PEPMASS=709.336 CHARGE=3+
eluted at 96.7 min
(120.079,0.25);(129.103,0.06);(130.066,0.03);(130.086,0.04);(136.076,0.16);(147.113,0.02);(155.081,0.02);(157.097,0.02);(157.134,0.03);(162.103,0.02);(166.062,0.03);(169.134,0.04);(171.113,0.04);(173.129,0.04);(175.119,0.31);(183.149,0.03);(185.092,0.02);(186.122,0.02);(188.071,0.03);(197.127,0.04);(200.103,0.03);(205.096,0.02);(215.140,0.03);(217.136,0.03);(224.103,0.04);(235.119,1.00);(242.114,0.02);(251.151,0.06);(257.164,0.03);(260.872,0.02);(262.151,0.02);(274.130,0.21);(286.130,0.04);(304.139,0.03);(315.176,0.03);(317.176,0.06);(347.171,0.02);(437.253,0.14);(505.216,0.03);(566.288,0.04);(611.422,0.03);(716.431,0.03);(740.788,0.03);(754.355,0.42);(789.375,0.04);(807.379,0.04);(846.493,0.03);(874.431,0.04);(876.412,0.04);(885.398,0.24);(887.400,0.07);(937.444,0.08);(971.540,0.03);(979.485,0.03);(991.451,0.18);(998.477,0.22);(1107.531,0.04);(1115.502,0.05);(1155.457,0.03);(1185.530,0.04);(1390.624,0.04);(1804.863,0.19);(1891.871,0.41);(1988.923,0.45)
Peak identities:
175.12	y1
437.25	y3
566.29	y4
754.36	y6
885.40	y7
998.48	y8
1804.86	y16
1891.87	y17
1988.92	y18
235.12	b2
807.38	b8
257.16	y2-NH3
937.44	y17-H2O++
304.14	b3-H2O
789.38	b8-H2O
155.08	int GP
157.10	int PS-CO
185.09	int PS
224.10	int PSG-H2O
242.11	int PSG
136.08	Y immonium
Leading candidate: HPSGPLMSIADLMGMEYVR plus a sodium ion in place of a proton (+21.982 Da), site not determined
Assignment confidence: 0.90
Protein: Ammonia monooxygenase (MELA_02442, A0A564ZNC4); Species: Candidatus Methylomirabilis; Measured neutral mass: 2124.986 Da

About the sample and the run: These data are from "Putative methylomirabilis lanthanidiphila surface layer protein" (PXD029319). The analysed material came from Candidatus Methylomirabilis lanthanidiphila. SDS-boiled, ultracentrifuged S-layer enrichment; urea denaturation, DTT/iodoacetamide, trypsin or chymotrypsin digestion, Oasis HLB desalting; nanoLC C18 gradient, Q Exactive Plus, Top10 DDA. Experimental condition: material: enriched S-layer patches from bioreactor enrichment culture; medium: nitrite mineral medium with methane; extract: S-layer enrichment (SDS boiling, ultracentrifugation). Cleaved with trypsin.